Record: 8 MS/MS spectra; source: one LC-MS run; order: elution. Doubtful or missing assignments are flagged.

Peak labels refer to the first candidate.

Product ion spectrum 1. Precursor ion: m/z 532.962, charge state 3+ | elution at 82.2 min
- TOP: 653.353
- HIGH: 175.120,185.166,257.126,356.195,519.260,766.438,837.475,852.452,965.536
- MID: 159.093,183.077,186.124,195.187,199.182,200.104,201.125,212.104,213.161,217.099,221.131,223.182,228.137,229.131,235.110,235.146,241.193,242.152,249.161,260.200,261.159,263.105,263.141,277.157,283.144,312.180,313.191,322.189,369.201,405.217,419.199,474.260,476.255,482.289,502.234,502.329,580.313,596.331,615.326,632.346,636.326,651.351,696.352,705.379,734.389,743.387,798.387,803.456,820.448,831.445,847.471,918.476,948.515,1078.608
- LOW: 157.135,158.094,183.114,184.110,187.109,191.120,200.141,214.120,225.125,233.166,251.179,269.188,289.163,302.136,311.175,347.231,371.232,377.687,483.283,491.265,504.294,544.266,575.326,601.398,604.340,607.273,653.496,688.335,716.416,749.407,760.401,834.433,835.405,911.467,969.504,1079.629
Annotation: {"y(1)-NH3": 158.094, "y(1)": 175.120, "internal-QA": 200.104, "internal-QV-CO": 200.141, "internal-QV": 228.137, "a(2)": 229.131, "internal-VY-CO": 235.146, "internal-IQ": 242.152, "internal-YI-CO": 249.161, "b(2)": 257.126, "internal-VY": 263.141, "internal-YI": 277.157, "y(2)": 312.180, "internal-IQA": 313.191, "b(3)": 356.195, "y(3)": 369.201, "internal-YIQ": 405.217, "internal-YIQA": 476.255, "y(4)": 482.289, "a(4)": 491.265, "b(4)-NH3": 502.234, "b(4)": 519.260, "y(5)": 596.331, "b(5)": 632.346, "y(6)-NH3": 636.326, "y(6)": 653.353, "y(7)-NH3": 749.407, "b(6)": 760.401, "y(7)": 766.438, "y(8)-NH3": 820.448, "b(7)": 831.445, "y(8)": 837.475, "y(9)-NH3": 948.515, "y(9)": 965.536}
Top hit: [Carbamidomethyl]-AQVYIQAIGNLGHR
Chance of being right: 75%
Other contenders: n/a

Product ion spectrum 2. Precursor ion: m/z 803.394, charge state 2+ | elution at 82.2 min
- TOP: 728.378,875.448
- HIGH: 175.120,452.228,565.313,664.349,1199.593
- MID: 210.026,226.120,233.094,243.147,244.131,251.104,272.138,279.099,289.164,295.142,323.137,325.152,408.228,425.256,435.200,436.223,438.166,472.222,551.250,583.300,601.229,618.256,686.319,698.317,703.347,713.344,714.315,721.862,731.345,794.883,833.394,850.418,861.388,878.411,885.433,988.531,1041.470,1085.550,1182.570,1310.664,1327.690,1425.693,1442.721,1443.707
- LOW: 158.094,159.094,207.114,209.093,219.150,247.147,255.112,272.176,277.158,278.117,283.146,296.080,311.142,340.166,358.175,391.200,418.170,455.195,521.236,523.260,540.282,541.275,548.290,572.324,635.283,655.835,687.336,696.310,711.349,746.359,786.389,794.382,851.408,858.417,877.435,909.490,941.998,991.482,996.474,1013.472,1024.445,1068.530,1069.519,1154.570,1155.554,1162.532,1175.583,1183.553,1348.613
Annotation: {"y(1)-NH3": 158.094, "y(1)": 175.120, "internal-KD[Dehydrated]": 226.120, "internal-DK": 244.131, "a(2)": 251.104, "y(2)-NH3": 272.138, "internal-YI": 277.158, "internal-YN": 278.117, "b(2)": 279.099, "internal-FY-CO": 283.146, "y(2)": 289.164, "internal-FY": 311.142, "internal-D[Dehydrated]NL": 325.152, "internal-KD[Dehydrated]N": 340.166, "internal-IYN": 391.200, "y(3)-NH3": 435.200, "y(3)": 452.228, "internal-DKD[Dehydrated]N": 455.195, "internal-D[Dehydrated]NLF": 472.222, "b(8)++": 521.236, "y(4)-NH3": 548.290, "y(4)": 565.313, "b(5)-NH3": 601.229, "b(5)": 618.256, "y(10)-NH3++": 655.835, "y(10)++": 664.349, "a(6)": 703.347, "y(5)-NH3": 711.349, "y(11)-NH3++": 713.344, "b(6)-NH3": 714.315, "y(11)++": 721.862, "y(5)": 728.378, "b(6)": 731.345, "precursor-H2O++": 794.382, "precursor-NH3++": 794.883, "a(7)": 850.418, "y(6)-NH3": 858.417, "b(7)-NH3": 861.388, "y(6)": 875.448, "b(7)": 878.411, "y(7)": 988.531, "b(8)-NH3": 1024.445, "b(8)": 1041.470, "y(8)-NH3": 1085.550, "b(9)": 1154.570, "y(9)-NH3": 1182.570, "y(9)": 1199.593, "y(10)-NH3": 1310.664, "y(10)": 1327.690, "y(11)-NH3": 1425.693, "y(11)": 1442.721}
Top hit: YDKD[Dehydrated]NLFYIYNR
Chance of being right: 90%
Other contenders: n/a
Calculated mass: 1604.7623 Da

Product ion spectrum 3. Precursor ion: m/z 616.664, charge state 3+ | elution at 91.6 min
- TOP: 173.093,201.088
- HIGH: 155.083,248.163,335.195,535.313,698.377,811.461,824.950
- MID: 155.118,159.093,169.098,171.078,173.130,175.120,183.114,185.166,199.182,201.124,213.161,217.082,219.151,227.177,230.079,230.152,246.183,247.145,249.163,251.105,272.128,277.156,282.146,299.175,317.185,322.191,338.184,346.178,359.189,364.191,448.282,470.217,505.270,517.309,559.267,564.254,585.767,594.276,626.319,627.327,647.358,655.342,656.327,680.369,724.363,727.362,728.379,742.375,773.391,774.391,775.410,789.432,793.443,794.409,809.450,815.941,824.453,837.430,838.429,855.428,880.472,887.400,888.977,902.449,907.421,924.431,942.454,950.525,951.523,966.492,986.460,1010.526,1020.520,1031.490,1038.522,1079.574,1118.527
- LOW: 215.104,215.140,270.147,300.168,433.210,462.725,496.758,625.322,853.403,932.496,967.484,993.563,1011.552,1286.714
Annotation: {"internal-S[Dehydrated]I-CO": 155.118, "y(3)-H2O++": 159.093, "internal-PA": 169.098, "a(2)": 173.093, "internal-SL-CO": 173.130, "internal-S[Dehydrated]I": 183.114, "internal-IL-CO": 199.182, "b(2)": 201.088, "internal-SL": 201.124, "internal-IL": 227.177, "y(2)-H2O": 230.152, "y(2)": 248.163, "internal-LY-CO": 249.163, "internal-YS": 251.105, "b(3)": 272.128, "internal-LY": 277.156, "y(3)-H2O": 317.185, "y(3)": 335.195, "internal-LYS-H2O": 346.178, "internal-AMR": 359.189, "internal-LYS": 364.191, "y(4)": 448.282, "b(9)++": 462.725, "y(5)": 535.313, "b(5)": 559.267, "b(6)": 656.327, "y(6)-H2O": 680.369, "y(6)": 698.377, "b(7)": 727.362, "y(7)": 811.461, "y(15)-NH3++": 815.941, "y(15)++": 824.453, "y(15)++ M+1": 824.950, "b(8)": 855.428, "y(16)++": 888.977, "b(9)-NH3": 907.421, "y(9)": 993.563}
Top hit: AEAMRPAQS[Dehydrated]ILYSLSTK
Chance of being right: 90%
Other contenders: n/a
Calculated mass: 1846.9611 Da; Protein's organism: Bombyx mori

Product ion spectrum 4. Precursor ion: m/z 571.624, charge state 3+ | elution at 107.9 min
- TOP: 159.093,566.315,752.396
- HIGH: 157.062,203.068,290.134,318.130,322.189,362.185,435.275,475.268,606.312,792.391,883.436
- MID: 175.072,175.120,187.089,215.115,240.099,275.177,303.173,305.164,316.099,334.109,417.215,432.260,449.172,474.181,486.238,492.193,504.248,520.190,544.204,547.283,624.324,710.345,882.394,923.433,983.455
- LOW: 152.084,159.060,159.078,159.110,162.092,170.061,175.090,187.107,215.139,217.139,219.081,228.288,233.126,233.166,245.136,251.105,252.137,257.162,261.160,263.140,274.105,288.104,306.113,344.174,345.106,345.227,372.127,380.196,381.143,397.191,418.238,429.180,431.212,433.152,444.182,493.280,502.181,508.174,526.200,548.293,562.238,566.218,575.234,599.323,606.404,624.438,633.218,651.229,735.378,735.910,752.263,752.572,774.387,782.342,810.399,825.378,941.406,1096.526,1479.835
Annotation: {"y(1)": 175.120, "y(2)-NH3": 257.162, "a(2)": 275.177, "b(2)": 303.173, "y(3)": 345.227, "b(3)": 417.215, "y(4)": 432.260, "b(4)-H2O": 486.238, "b(4)": 504.248, "y(5)": 547.283, "b(5)-H2O": 599.323, "y(6)": 710.345, "y(7)": 825.378, "y(8)": 882.394, "y(9)": 983.455, "y(10)": 1096.526}
Top hit: [Delta:H(2)C(2)]-LYNSILTGDYDSAVR
Chance of being right: 40%
Other contenders: n/a

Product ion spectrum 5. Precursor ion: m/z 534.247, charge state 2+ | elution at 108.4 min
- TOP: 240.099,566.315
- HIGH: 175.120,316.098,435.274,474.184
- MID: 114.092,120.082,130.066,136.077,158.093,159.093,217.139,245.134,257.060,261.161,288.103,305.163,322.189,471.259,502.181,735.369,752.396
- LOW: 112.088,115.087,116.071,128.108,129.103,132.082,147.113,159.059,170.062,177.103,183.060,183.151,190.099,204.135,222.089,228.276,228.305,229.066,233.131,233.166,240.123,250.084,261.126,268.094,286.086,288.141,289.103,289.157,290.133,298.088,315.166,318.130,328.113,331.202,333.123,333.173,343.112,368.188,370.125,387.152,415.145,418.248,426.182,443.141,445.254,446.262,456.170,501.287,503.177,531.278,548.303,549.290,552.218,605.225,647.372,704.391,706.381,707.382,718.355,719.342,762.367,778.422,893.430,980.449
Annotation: {"R-NH3 immonium": 112.088, "F immonium": 120.082, "y(1)-NH3": 158.093, "W immonium": 159.093, "y(1)": 175.120, "internal-MI-CO": 217.139, "internal-D[Dehydrated]M": 229.066, "internal-IF-CO": 233.166, "internal-MI": 245.134, "internal-IF": 261.161, "a(3)": 288.103, "internal-MW-CO": 290.133, "b(3)-H2O": 298.088, "y(2)-NH3": 305.163, "b(3)": 316.098, "internal-MW": 318.130, "y(2)": 322.189, "y(5)-NH3++": 368.188, "internal-D[Dehydrated]MW": 415.145, "y(3)-NH3": 418.248, "y(3)": 435.274, "a(4)": 474.184, "b(4)": 502.181, "y(4)-H2O": 548.303, "y(4)-NH3": 549.290, "y(4)": 566.315, "y(5)-NH3": 735.369, "y(5)": 752.396, "y(7)": 980.449}
Top hit: SD[Dehydrated]MWMIFR
Chance of being right: 70%
Other contenders: S[Dehydrated]DMWMIFR (prob. 15%)

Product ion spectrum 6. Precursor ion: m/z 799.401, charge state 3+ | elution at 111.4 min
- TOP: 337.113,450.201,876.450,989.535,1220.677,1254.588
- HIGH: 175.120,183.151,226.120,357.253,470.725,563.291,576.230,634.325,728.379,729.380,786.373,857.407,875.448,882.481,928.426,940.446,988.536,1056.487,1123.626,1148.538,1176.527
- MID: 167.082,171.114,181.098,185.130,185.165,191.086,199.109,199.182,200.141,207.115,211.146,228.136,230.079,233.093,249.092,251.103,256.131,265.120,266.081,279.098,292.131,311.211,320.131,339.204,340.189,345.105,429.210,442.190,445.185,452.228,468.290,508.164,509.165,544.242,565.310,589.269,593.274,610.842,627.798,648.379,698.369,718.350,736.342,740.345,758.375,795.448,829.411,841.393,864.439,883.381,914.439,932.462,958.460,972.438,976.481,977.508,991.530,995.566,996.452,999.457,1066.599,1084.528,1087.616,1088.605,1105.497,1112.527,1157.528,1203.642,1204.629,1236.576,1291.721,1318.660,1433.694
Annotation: {"internal-APG": 226.120, "internal-ATM[Oxidation]": 320.131, "internal-QPL": 339.204, "y(3)": 357.253, "b(7)++": 429.210, "b(3)": 445.185, "y(4)-NH3": 468.290, "b(8)-H2O++": 470.725, "b(9)-H2O++": 544.242, "b(4)": 576.230, "y(11)++": 610.842, "y(5)": 648.379, "a(6)": 758.375, "b(6)": 786.373, "y(6)": 795.448, "a(7)": 829.411, "b(7)": 857.407, "y(7)": 882.481, "b(8)-H2O": 940.446, "b(8)": 958.460, "y(8)": 995.566, "y(9)": 1066.599, "b(9)": 1105.497, "b(10)-CH4SO": 1112.527, "y(10)": 1123.626, "a(10)": 1148.538, "b(10)": 1176.527, "y(11)-NH3": 1203.642, "y(11)": 1220.677, "y(12)": 1291.721}
Top hit: [Acetyl]-MRDMPIATM[Oxidation]APGALSFYQPLK
Chance of being right: 85%
Other contenders: n/a
Calculated mass: 2395.1738 Da

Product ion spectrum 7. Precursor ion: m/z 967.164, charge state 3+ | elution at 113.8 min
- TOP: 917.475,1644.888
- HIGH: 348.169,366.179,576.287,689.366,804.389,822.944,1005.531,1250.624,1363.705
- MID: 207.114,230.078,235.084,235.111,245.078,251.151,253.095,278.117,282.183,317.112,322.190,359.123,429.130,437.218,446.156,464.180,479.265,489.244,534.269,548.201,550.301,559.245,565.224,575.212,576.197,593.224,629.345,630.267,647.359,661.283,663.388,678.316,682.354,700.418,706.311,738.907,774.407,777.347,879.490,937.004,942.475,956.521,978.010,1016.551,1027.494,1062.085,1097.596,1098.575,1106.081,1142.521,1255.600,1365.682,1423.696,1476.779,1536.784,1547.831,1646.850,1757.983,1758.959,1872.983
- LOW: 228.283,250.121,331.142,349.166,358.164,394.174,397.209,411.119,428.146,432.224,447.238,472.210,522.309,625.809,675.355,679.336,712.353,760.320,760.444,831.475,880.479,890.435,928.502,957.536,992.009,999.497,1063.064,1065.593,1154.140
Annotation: {"a(2)": 207.114, "internal-ND": 230.078, "internal-D[Dehydrated]H": 235.084, "b(2)": 235.111, "internal-DE": 245.078, "internal-LH": 251.151, "internal-HD": 253.095, "internal-LPA": 282.183, "internal-SND": 317.112, "internal-ALH": 322.190, "b(3)-H2O": 331.142, "internal-ID[Dehydrated]H": 348.169, "internal-DEI": 358.164, "internal-NDE": 359.123, "internal-LHD": 366.179, "internal-DLPA": 397.209, "y(3)": 432.224, "internal-ALHD": 437.218, "internal-SNDE": 446.156, "internal-ID[Dehydrated]HV": 447.238, "b(4)": 464.180, "internal-NDEI": 472.210, "internal-LHDL": 479.265, "y(4)": 489.244, "y(5)-NH3": 559.245, "b(5)-H2O": 575.212, "b(5)-NH3": 576.197, "y(5)": 576.287, "b(5)": 593.224, "y(11)++": 625.809, "internal-PAIID[Dehydrated]H": 629.345, "a(6)": 678.316, "y(12)++": 682.354, "y(6)": 689.366, "b(6)": 706.311, "b(13)++": 712.353, "y(13)++": 738.907, "b(7)-NH3": 760.320, "y(14)++": 774.407, "b(7)": 777.347, "y(7)": 804.389, "y(15)++": 822.944, "y(16)++": 879.490, "b(8)": 890.435, "y(8)": 917.475, "y(17)-NH3++": 928.502, "y(17)++": 937.004, "b(17)++": 942.475, "b(18)++": 992.009, "a(9)": 999.497, "y(18)++": 1005.531, "y(9)": 1016.551, "b(9)": 1027.494, "y(19)++": 1062.085, "y(20)++": 1097.596, "b(20)++": 1106.081, "b(10)": 1142.521, "y(21)++": 1154.140, "y(11)": 1250.624, "b(11)": 1255.600, "y(12)": 1363.705, "b(13)": 1423.696, "y(13)": 1476.779, "b(14)": 1536.784, "y(14)": 1547.831, "y(15)": 1644.888, "y(16)": 1757.983, "y(17)": 1872.983}
Top hit: FSNDEIALHDLPAIID[Dehydrated]HVLDISGQER
Chance of being right: 90%
Other contenders: n/a
Calculated mass: 2898.4512 Da; Protein's organism: Bombyx mori

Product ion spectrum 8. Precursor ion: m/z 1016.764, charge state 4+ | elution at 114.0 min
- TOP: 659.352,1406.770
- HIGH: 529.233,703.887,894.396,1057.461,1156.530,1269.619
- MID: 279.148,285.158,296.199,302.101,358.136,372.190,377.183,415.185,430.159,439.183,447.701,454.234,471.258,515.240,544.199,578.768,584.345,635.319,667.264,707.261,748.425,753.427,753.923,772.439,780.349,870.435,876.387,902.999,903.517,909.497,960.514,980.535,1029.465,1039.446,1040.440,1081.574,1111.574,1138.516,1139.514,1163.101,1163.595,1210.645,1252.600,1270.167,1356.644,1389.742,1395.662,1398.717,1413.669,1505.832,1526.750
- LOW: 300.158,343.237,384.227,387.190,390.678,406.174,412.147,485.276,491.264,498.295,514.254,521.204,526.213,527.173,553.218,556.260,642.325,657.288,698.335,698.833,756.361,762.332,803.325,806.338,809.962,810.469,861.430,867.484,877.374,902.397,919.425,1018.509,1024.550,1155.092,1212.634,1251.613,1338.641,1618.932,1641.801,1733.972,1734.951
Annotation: {"b(2)": 279.148, "internal-GIN": 285.158, "internal-VPV": 296.199, "internal-ADI": 300.158, "internal-DAD": 302.101, "internal-NQD": 358.136, "internal-SGIN": 372.190, "internal-NYV": 377.183, "internal-GINV": 384.227, "b(6)++": 390.678, "internal-YNQ": 406.174, "internal-DADI": 415.185, "internal-QDAD": 430.159, "b(3)": 439.183, "b(7)++": 447.701, "y(5)": 491.264, "internal-YNQD": 521.204, "b(8)++": 529.233, "b(4)": 553.218, "b(9)++": 578.768, "b(10)++": 635.319, "y(7)-NH3": 642.325, "y(7)": 659.352, "b(5)": 667.264, "b(12)-H2O++": 698.335, "b(12)-NH3++": 698.833, "y(14)++": 703.887, "y(15)++": 753.427, "y(15)++ M+1": 753.923, "b(6)-H2O": 762.332, "y(8)": 772.439, "b(6)": 780.349, "y(16)++": 809.962, "y(16)++ M+1": 810.469, "b(15)-H2O++": 861.430, "y(17)++": 867.484, "b(15)++": 870.435, "b(7)-H2O": 876.387, "b(7)-NH3": 877.374, "b(7)": 894.396, "y(18)++": 902.999, "y(9)": 909.497, "y(19)++": 960.514, "y(10)": 980.535, "y(20)++": 1024.550, "a(8)": 1029.465, "b(8)-H2O": 1039.446, "b(8)-NH3": 1040.440, "b(8)": 1057.461, "y(21)++": 1081.574, "y(11)": 1111.574, "b(9)-H2O": 1138.516, "b(9)-NH3": 1139.514, "b(9)": 1156.530, "y(22)++": 1163.101, "y(22)++ M+1": 1163.595, "y(12)": 1210.645, "y(23)++": 1212.634, "b(10)-H2O": 1251.613, "b(10)-NH3": 1252.600, "b(10)": 1269.619, "b(11)-H2O": 1338.641, "b(11)": 1356.644, "y(14)-NH3": 1389.742, "b(12)-H2O": 1395.662, "y(14)": 1406.770, "b(12)": 1413.669, "y(15)": 1505.832, "b(13)": 1526.750, "y(16)": 1618.932, "y(17)": 1733.972}
Top hit: [Acetyl]-HVC[Carbamidomethyl]NNLNYVISGINVYNQDADIVPVVMAHLPAGTSAR
Chance of being right: 35%
Other contenders: n/a

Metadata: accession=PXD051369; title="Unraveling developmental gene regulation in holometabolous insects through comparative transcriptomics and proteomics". Sample origin: Bombyx mori. Experimental condition: material: whole animal; time: egg, freshly laid (white); stage: egg. The enzyme used for digestion was trypsin. Precursors were fragmented using HCD; instrument: Orbitrap Exploris 480.